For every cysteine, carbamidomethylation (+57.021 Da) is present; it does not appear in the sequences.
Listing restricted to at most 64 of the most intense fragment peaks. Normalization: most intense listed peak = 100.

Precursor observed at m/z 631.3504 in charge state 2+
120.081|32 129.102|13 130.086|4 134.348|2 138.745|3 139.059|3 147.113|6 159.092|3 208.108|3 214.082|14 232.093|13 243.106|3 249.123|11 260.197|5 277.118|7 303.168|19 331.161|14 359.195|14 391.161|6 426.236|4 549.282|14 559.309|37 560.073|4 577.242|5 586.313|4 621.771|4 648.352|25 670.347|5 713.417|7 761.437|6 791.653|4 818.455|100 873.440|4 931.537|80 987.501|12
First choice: SSGVLGLVTCLR (0.99)
PTMs: only the fixed ones
Theoretical neutral mass: 1260.6860 Da
Mass error: +0.2 ppm
Intensity explained: 60%
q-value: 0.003
Source protein: Fatty acid synthase (LOC113498344, A0A7E5W0P0)
Protein positions: 1350-1361
Measured neutral mass: 1260.686 Da
Order taken from the database: S1-G3, T9-R12
Fragment matches:
120.081|32[unknown] 129.102|13[unknown] 130.086|4[unknown] 134.348|2[unknown] 138.745|3[unknown] 139.059|3[unknown] 147.113|6[unknown] 159.092|3[unknown] 208.108|3[unknown] 214.082|14[b3-H2O] 232.093|13[b3] 243.106|3[unknown] 249.123|11[unknown] 260.197|5[unknown] 277.118|7[unknown] 303.168|19[a4] 331.161|14[b4] 359.195|14[unknown] 391.161|6[unknown] 426.236|4[b5-H2O] 549.282|14[y4] 559.309|37[unknown] 560.073|4[unknown] 577.242|5[unknown] 586.313|4[unknown] 621.771|4[unknown] 648.352|25[y5] 670.347|5[unknown] 713.417|7[b8] 761.437|6[y6] 791.653|4[unknown] 818.455|100[y7] 873.440|4[unknown] 931.537|80[y8] 987.501|12[unknown]

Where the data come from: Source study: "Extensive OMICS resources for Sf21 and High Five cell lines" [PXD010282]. The study's record names Spodoptera frugiperda and Trichoplusia ni. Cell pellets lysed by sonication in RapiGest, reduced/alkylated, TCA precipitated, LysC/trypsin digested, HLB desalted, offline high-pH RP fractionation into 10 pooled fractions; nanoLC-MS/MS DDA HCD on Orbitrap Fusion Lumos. Experimental condition: strain: High Five; material: cells; extract: tryptic peptides, high pH reversed-phase prefractionated; method: MaxQuant Andromeda peak list, HCD FTMS. Proteins were proteolysed with trypsin. The peak lists were processed by MaxQuant, which moves fragments of known charge to their 1+ m/z.